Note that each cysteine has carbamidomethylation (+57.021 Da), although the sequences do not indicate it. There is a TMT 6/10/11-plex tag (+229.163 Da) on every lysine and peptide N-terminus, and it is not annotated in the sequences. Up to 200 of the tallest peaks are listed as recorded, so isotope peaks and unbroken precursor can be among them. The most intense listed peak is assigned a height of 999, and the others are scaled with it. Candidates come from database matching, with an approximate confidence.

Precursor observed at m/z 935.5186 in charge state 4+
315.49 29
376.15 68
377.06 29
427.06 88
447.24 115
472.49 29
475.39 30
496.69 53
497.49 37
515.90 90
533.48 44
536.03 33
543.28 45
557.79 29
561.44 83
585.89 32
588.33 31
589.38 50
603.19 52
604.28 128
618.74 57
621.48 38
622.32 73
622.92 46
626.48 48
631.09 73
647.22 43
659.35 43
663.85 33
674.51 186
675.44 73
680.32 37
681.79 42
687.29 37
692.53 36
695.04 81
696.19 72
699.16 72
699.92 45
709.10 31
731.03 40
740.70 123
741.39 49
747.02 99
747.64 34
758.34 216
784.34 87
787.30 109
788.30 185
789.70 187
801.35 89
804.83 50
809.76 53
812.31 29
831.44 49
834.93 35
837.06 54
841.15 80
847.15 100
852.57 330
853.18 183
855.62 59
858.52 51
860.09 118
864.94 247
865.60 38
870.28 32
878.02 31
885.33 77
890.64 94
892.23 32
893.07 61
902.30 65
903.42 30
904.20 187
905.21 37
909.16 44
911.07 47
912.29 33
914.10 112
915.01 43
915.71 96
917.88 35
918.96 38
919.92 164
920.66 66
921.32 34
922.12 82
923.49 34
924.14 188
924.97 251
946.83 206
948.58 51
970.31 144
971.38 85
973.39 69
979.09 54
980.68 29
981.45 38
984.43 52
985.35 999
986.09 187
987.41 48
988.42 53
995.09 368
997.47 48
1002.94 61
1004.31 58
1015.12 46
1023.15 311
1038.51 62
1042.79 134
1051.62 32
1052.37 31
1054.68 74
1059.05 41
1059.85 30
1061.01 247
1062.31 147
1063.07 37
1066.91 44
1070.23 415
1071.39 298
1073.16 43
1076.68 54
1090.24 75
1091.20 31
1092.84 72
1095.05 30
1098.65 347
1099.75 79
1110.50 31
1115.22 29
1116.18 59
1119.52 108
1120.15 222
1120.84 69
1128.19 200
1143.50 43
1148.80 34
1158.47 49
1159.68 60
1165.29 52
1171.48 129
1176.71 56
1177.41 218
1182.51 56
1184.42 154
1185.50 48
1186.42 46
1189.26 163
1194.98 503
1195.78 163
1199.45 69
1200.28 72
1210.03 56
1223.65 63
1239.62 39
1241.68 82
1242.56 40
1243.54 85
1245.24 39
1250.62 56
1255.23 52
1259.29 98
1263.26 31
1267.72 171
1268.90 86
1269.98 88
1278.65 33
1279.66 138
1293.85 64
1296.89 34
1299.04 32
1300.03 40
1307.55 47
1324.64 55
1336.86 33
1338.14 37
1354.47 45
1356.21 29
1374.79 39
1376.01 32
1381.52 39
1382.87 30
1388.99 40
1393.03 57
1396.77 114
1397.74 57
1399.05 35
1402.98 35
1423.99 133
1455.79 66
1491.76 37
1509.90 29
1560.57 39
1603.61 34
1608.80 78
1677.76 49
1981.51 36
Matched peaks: 1070.23 [y16²⁺] | 852.57 [y20³⁺] | 1023.15 [y7] | 758.34 [b5] | 924.14 [y22³⁺ or y6] | 674.51 [y4] | 1184.42 [b9] | 970.31 [b7] | 447.24 [y2] | 1396.77 [y10] | 787.30 [y5] | 1119.52 [y17²⁺] | 747.02 [y17³⁺] | 971.38 [b7 M+1] | 561.44 [y3] | 1241.68 [b10] | 695.04 [y15³⁺ or b11²⁺] | 675.44 [y4 M+1] | 376.15 [y1] | 1397.74 [y10 M+1] | 1185.50 [b9 M+1] | 1242.56 [b10 M+1]
Sequence: ELASQPDVDGFLVGGASLKPEFVDIINAK with a sodium ion in place of a proton (+21.982 Da); the site is not settled
Probability: 90%
Source protein: Triosephosphate isomerase (TPI1, P60174)
Residues: 220-248
Taxon: Homo sapiens
Measured neutral mass: 3738.045 Da

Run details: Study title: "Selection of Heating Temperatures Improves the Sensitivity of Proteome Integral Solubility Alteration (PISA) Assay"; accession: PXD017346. Sampled organism(s): Homo sapiens. The sample: material: cell line lysate. Protein cleavage by trypsin. The spectra come from Orbitrap Fusion, and fragmentation was by CID. Fragments were measured at unit resolution, so match them within 0.5 m/z.